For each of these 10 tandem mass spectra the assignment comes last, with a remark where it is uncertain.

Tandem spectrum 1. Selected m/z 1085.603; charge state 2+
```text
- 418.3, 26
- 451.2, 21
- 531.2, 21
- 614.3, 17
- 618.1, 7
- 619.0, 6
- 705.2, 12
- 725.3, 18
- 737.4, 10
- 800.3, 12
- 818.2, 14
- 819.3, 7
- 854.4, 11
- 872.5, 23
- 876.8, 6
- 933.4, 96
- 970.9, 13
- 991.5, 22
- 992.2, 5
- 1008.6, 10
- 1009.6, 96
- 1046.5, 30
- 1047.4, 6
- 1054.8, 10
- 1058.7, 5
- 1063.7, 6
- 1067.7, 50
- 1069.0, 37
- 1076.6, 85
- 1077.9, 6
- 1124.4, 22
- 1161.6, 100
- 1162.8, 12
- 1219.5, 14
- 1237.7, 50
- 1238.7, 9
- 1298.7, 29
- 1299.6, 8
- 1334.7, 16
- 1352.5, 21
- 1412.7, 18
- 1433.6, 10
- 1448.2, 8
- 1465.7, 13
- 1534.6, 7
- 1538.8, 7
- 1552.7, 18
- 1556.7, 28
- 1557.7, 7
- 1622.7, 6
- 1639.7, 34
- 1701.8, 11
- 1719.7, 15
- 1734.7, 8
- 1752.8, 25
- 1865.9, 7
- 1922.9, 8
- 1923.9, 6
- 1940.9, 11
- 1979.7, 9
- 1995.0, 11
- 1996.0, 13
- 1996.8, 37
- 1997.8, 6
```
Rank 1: none found

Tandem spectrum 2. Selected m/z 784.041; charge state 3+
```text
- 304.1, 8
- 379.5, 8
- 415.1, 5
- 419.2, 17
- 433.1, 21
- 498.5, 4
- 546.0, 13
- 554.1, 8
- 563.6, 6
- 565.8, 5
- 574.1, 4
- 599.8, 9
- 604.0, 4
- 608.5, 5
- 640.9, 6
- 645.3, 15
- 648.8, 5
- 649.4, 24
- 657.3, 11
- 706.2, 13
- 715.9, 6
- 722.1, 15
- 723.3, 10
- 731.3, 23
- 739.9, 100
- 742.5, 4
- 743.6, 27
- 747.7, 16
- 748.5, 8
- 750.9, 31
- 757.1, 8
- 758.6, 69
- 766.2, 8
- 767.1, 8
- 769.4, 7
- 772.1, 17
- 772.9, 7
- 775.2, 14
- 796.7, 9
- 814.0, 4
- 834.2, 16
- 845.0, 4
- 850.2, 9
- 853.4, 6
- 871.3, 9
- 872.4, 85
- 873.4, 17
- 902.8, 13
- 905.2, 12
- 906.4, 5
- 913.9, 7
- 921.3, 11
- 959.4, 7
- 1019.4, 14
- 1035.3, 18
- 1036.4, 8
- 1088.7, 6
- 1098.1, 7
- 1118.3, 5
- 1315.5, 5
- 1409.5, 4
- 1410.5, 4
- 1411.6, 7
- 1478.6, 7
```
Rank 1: [+304.2071]-NPELNP[+15.9949]C[+57.0215]SVNAQC[+57.0215]IEER [likely]
Peak identities: y12++ (739.9) | b5 (872.4) | b11++ (758.6) | y12-NH3++ or y12-H2O++ (731.3) | y3 (433.1) | b5 13C (873.4) | b1 (419.2) | y6 (834.2) | b3 (645.3) | y8 (1019.4) | b13++ (902.8) | y5 (706.2) | y7 (905.2) | b9-H2O++ (657.3) | y13++ (796.7) | y2 (304.1) | b14++ (959.4) | y12 (1478.6) | y14++ (853.4) | y7 13C (906.4) | y3-H2O (415.1) | y9 (1118.3)

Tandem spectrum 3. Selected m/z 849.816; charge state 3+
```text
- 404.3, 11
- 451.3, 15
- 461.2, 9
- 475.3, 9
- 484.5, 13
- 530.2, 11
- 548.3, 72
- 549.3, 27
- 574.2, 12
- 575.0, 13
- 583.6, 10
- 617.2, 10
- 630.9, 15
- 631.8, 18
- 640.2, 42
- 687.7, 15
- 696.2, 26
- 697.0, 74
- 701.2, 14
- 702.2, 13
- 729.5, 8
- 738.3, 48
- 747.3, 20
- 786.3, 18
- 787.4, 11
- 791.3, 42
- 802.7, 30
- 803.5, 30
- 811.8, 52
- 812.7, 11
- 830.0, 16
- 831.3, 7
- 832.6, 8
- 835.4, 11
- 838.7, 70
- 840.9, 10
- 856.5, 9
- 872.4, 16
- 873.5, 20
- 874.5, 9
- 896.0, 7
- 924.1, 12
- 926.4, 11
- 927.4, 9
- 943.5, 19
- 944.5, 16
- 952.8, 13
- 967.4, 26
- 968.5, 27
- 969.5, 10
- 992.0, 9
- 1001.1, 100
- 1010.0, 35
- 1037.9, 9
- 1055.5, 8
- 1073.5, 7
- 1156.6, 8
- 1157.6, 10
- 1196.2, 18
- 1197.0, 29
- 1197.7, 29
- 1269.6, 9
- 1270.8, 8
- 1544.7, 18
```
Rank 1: no peptide assigned

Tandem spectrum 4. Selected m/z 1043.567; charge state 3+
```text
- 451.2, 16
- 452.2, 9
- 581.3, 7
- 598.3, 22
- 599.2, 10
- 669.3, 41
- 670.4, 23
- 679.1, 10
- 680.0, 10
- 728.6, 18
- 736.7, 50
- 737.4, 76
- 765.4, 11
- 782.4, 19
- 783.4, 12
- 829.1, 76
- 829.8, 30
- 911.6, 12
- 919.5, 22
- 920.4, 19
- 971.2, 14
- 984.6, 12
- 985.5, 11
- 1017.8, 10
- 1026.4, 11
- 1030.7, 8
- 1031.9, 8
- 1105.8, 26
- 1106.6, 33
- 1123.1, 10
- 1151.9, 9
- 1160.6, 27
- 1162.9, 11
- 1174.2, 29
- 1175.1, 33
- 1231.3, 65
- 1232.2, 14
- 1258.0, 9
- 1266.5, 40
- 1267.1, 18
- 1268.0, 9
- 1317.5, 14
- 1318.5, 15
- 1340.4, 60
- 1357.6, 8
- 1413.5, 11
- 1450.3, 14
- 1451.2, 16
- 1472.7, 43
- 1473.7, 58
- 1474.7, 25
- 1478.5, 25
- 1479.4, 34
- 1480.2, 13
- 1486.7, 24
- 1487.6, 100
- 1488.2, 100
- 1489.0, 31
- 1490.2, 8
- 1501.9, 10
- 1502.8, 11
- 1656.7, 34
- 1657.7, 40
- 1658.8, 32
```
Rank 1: [+304.2071]-FETEK[+304.2071]NN[+0.9840]GAGYFLEHLAFK[+304.2071] [very likely]
Protein's organism: Homo sapiens
Peak identities: y12++ (829.1) | y9++ (736.7) | b7 (1472.7) | y3 (669.3) | b17++ (1266.5) | b10 (1657.7) | y12 (1656.7) | b10 13C (1658.8) | b10++ (829.8) | b15++ (1174.2) | b14++ (1105.8) | y3 13C (670.4) | y5 (919.5) | y2 (598.3) | y4 (782.4) | y1 (451.2) | y4 13C (783.4) | b12++ (984.6) | y2 13C (599.2) | b6 (1357.6) | b13-H2O++ (1031.9) | y6-H2O (1030.7)

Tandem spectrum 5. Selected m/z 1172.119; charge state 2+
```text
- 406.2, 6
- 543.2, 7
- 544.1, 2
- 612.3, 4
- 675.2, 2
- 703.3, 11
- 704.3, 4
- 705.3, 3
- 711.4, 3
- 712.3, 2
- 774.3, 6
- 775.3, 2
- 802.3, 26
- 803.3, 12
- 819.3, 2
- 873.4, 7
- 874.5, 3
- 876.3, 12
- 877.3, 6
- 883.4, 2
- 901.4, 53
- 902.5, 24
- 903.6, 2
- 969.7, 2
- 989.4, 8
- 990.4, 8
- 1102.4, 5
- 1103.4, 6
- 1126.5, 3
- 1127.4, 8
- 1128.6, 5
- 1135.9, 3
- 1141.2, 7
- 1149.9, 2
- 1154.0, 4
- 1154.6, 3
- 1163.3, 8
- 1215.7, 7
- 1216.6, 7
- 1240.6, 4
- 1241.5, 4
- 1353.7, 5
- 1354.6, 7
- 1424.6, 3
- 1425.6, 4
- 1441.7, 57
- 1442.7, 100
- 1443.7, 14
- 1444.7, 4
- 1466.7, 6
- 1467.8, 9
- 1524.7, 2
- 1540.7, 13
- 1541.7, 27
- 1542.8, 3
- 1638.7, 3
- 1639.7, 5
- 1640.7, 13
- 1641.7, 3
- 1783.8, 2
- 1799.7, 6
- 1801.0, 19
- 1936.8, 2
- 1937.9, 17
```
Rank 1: [+304.2071]-THC[+57.0215]VVPELIIGN[+0.9840]GYYFR [likely] / [+304.2071]-THC[+57.0215]VVPELIIGNGYYFR picked at isotope +1 [long shot]
The 1 Da shift has two readings: isotope or deamidation.
Protein's organism: Homo sapiens
Peak identities for the leading candidate: y12 (1442.7) | b5 (901.4) | y13 (1541.7) | b4 (802.3) | b5 13C (902.5) | y15 (1801.0) | y16 (1937.9) | y12 13C (1443.7) | y14 (1640.7) | b4 13C (803.3) | b3 (703.3) | b7 (1127.4) | y10 (1216.6) | a5 (873.4) | b2 (543.2) | b1 (406.2) | a4 (774.3) | b10 (1466.7) | y9 (1103.4) | y7 (877.3) | b9 (1353.7) | b7 13C (1128.6) | b8 (1240.6) | b3 13C (704.3) | y12-NH3 (1425.6) | b8 13C (1241.5) | y14 13C (1641.7) | y5 (705.3) | b12 (1638.7) | y12-H2O (1424.6) | y13 13C (1542.8) | y13-NH3 (1524.7) | y15-NH3 (1783.8) | a3 (675.2) | b5-H2O (883.4) | b2 13C (544.1)

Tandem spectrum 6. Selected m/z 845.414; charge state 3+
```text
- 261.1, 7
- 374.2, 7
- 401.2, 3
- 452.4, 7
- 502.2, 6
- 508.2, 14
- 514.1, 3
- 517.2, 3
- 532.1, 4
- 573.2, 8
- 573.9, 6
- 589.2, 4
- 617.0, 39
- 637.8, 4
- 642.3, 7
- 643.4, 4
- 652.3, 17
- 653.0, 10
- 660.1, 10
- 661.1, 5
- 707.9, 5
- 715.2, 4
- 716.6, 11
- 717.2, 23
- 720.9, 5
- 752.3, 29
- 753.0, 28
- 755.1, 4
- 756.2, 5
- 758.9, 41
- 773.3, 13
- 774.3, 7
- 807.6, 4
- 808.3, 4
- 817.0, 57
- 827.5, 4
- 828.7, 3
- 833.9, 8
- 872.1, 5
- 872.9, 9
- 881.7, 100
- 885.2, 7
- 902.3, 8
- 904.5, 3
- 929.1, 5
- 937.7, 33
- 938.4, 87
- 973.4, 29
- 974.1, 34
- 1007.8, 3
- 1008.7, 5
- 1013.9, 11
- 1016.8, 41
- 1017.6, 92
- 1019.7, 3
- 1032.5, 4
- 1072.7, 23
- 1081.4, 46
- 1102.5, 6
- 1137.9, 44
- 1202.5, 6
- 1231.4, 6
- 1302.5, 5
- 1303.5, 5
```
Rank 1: MELQSALEEAEASLEHEEGK[+304.2071] [near certain]
Protein's organism: Homo sapiens
Peak identities: y13++ (881.7) | y14++ (938.4) | y12++ (817.0) | y17++ (1081.4) | y18++ (1137.9) | y18+++ (758.9) | y16++ (1016.8) | y8++ (617.0) | y15++ (973.4) | y11++ or b14++ (752.3) | y10++ (717.2) | y2 (508.2) | b7 (773.3) | b18++ (1013.9) | b6 (660.1) | y13-NH3++ or y13-H2O++ (872.9) | y7++ (573.2) | b8 (902.3) | b6-H2O (642.3) | b2 (261.1) | b3 (374.2) | b7 13C (774.3) | b10 (1102.5) | b11 (1231.4) | b4 (502.2) | b6 13C (661.1) | b12 (1302.5) | b7-NH3 (756.2) | y6 (1032.5) | b6-H2O 13C (643.4) | b5 (589.2)

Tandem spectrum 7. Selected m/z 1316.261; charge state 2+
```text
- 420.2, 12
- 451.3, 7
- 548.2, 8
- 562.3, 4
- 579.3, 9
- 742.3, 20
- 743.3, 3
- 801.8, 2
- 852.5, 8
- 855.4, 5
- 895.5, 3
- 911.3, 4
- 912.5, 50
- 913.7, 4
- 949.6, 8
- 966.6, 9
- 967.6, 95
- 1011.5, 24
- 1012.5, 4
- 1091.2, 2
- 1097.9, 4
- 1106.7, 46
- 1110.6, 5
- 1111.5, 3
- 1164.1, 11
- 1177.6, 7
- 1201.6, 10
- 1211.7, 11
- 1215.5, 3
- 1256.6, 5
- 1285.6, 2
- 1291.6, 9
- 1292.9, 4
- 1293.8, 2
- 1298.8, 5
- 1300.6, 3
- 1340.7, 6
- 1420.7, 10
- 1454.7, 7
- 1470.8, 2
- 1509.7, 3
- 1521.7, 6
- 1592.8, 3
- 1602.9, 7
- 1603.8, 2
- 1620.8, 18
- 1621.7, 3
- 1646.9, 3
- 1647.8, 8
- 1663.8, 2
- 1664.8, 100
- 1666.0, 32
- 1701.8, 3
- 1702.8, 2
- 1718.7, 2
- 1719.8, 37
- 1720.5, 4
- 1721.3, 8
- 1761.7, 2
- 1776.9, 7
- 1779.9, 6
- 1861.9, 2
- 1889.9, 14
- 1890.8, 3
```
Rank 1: [+304.2071]-N[+0.9840]K[+304.2071]DPLNETVVGLYQK[+304.2071] [near certain]
Peak identities: y12 (1664.8) | b3 (967.6) | y5 (912.5) | y14++ (1106.7) | b10 (1719.8) | y6 (1011.5) | y3 (742.3) | b9 (1620.8) | b12 (1889.9) | b1 (420.2) | y8 (1211.7) | b7 (1420.7) | y2 (579.3) | b6 (1291.6) | b3-H2O (949.6) | y12-NH3 (1647.8) | b2 (852.5) | y10 (1454.7) | b9-H2O (1602.9) | y1 (451.3) | b5 (1177.6) | b11 (1776.9) | y9 (1340.7) | b8 (1521.7) | y13 (1779.9) | y7 (1110.6) | y4 (855.4) | y6 13C (1012.5) | y2-NH3 (562.3) | b12 13C (1890.8) | y12-H2O (1646.9) | y5-NH3 (895.5) | b9 13C (1621.7) | y3 13C (743.3) | a9 (1592.8) | b10-H2O (1701.8) | y7 13C (1111.5) | a12 (1861.9)

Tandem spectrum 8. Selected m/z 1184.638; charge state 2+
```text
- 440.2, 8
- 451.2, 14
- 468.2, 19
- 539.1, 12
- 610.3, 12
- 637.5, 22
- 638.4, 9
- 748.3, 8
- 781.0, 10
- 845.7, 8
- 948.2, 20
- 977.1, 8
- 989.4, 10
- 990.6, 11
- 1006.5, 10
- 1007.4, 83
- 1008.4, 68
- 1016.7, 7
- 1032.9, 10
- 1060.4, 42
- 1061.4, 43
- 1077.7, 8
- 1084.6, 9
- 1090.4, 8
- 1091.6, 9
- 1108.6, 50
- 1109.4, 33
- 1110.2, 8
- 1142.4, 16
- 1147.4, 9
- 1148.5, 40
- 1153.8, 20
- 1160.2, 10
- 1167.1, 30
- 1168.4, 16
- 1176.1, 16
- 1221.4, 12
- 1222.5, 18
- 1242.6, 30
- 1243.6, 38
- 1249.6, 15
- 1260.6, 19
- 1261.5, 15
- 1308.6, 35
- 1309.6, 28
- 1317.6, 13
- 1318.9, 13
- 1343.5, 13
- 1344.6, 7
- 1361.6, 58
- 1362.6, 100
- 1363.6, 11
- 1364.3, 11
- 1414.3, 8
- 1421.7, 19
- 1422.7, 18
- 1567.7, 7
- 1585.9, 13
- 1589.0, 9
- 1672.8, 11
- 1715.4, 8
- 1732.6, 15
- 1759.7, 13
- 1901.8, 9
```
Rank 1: [+304.2071]-YAASSYLSLTP[+15.9949]EQWK[+304.2071] [toss-up] / [+304.2071]-YAASSYLSLTPEQW[+15.9949]K[+304.2071] [long shot]
The site of the modification is ambiguous.
Peak identities for the leading candidate: y5 (1007.4) | y5 13C (1008.4) | b10 (1361.6) | y6 (1108.6) | b7 (1060.4) | y8 (1308.6) | y6 13C (1109.4) | b9-H2O (1242.6) | y8 13C (1309.6) | y9 (1421.7) | b1 (468.2) | b9 (1260.6) | y9 13C (1422.7) | b9 13C (1261.5) | y1 (451.2) | b2 (539.1) | b3 (610.3) | y7 (1221.4) | y5-H2O (989.4) | b8 (1147.4) | y3-NH3 (748.3) | y6-H2O (1090.4) | a1 (440.2) | y10-NH3 (1567.7)

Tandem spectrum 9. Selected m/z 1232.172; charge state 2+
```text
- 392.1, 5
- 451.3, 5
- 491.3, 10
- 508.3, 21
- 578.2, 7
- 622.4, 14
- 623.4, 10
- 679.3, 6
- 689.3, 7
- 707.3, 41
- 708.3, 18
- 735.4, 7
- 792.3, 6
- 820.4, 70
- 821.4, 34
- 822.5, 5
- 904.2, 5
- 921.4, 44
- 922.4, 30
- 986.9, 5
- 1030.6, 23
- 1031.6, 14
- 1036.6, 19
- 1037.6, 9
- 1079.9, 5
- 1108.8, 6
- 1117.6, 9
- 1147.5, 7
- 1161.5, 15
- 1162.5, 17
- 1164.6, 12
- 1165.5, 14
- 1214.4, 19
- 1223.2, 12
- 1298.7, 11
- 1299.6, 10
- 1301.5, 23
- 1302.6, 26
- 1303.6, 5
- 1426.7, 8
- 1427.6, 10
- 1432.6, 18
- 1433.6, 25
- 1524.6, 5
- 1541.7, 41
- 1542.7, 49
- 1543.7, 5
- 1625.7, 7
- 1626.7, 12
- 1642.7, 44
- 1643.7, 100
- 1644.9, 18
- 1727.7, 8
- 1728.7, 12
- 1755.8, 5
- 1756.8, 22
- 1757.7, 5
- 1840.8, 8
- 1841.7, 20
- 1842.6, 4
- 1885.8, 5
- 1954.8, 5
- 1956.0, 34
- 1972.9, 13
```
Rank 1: [+304.2071]-SVSELPIMHQDWLNGK[+304.2071] picked at isotope +1 [very likely] / [+304.2071]-SVSELPIMHQDWLN[+0.9840]GK[+304.2071] [long shot]
The 1 Da shift has two readings: isotope or deamidation.
Peak identities for the leading candidate: b5 (820.4) | y5 (921.4) | y11 (1642.7) | b11 (1541.7) | b4 (707.3) | b5 13C (821.4) | y5 13C (922.4) | y8 (1301.5) | b7 (1030.6) | y2 (508.3) | y6 (1036.6) | b4 13C (708.3) | y9 (1432.6) | b8 (1161.5) | y3 (622.4) | b7 13C (1031.6) | y7 (1164.6) | b9 (1298.7) | b9 13C (1299.6) | b2 (491.3) | y6 13C (1037.6) | b13 (1840.8) | b10 (1426.7) | b12 (1727.7) | y7-NH3 (1147.5) | b4-H2O (689.3) | y11-NH3 (1625.7) | b3 (578.2) | y4 (735.4) | a4 (679.3) | a5 (792.3) | b11-NH3 (1524.6) | y14++ (986.9) | y1 (451.3) | y12 (1755.8) | b1 (392.1)

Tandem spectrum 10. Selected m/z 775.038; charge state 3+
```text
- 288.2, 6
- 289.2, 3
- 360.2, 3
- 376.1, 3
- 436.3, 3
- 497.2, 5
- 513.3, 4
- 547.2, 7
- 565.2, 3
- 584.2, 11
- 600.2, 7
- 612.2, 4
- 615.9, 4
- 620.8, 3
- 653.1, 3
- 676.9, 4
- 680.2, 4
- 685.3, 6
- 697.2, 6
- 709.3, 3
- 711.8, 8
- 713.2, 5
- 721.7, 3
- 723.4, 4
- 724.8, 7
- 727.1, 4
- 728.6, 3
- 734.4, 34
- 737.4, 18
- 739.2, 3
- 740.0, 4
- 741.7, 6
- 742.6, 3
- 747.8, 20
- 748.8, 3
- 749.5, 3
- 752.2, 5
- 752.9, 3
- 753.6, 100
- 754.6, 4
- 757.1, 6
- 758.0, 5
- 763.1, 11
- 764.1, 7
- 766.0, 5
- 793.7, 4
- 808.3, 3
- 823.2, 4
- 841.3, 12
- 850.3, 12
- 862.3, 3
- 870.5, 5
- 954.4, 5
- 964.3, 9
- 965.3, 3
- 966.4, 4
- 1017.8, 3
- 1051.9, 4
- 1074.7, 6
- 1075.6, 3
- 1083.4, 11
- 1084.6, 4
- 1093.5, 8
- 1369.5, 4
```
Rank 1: [+304.2071]-MEGDLNEM[+15.9949]EIQLSH[+15.9949]ANR [likely]
Peak identities: y12++ (737.4) | y7 (841.3) | b5 (850.3) | y9 (1083.4) | b6 (964.3) | b7 (1093.5) | y5 (600.2) | b10++ (741.7) | b9++ (685.3) | y6 (713.2) | y8 (954.4) | y9 13C (1084.6) | y13++ (793.7) | y11++ (680.2) | b9 (1369.5) | y4 (513.3) | y10++ (615.9) | y3 (360.2) | b2 (565.2) | b1 (436.3) | b12++ (862.3) | b6 13C (965.3) | b8++ (620.8) | a4 (709.3)

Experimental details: Sample organism: Homo sapiens. The enzyme used for digestion was trypsin. The instrument in this experiment was Orbitrap Fusion Lumos; ions were fragmented by CID. Low-resolution MS/MS; allow 0.5 m/z on fragment masses.